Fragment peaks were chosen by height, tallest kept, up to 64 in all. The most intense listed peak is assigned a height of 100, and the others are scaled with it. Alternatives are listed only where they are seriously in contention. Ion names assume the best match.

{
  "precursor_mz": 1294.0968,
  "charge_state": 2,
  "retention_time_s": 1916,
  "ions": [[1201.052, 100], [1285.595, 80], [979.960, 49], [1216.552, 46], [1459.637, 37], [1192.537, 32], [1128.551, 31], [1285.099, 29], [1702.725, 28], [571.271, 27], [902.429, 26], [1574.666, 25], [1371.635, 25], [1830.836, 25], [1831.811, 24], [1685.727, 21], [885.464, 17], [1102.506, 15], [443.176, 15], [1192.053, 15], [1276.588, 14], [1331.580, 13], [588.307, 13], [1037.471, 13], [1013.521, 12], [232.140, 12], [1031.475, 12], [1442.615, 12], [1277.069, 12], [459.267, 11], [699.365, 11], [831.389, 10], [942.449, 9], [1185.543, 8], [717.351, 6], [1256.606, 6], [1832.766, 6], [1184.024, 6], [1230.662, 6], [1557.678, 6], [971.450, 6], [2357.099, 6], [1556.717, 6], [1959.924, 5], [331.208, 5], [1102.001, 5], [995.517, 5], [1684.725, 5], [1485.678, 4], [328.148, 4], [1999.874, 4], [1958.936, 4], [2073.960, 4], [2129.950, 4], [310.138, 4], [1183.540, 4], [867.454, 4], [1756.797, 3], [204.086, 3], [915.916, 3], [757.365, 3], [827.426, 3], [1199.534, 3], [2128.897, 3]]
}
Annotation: y2 232.14; int. PTE-18 310.14; int. PTE 328.15; y3 331.21; int. PTED 443.18; y4 459.27; int. PTEDK 571.27; y5 588.31; int. PTEDKK 699.37; y6 717.35; b7 757.37; y7 831.39; b8-18 867.45; b8 885.46; y8 902.43; y16^2+ 915.92; y17-17^2+ 971.45; y17^2+ 979.96; b9-18 995.52; b9 1013.52; y9 1031.48; y18^2+ 1037.47; y19^2+ 1102.00; y10 1102.51; b10 1128.55; y21-18^2+ 1192.05; y21-17^2+ 1192.54; y11-17 1199.53; y21^2+ 1201.05; y11 1216.55; b11 1256.61; prec-18^2+ 1285.10; prec-17^2+ 1285.60; y12 1331.58; b12 1371.64; y13-17 1442.62; y13 1459.64; b13 1485.68; b14 1556.72; y14 1574.67; y15-18 1684.73; y15 1702.73; b16 1756.80; y16 1830.84; y17 1958.94; y17 isotope 1959.92; b18 1999.87; y18 2073.96; b19 2128.90
Peptide: SVPTEDKKQDQDNAEANEEQVGR (0.99)
PTMs: none; Chemical formula: C103H167N33O45; Monoisotopic mass: 2586.1794 Da; Bonds covered: 19 of 22; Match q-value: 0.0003; Residues the ladder does not order: S1-V2, P3-T4, G22-R23

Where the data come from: The proteins were cleaved with trypsin. MS instrument: Orbitrap Fusion | fragmentation: HCD.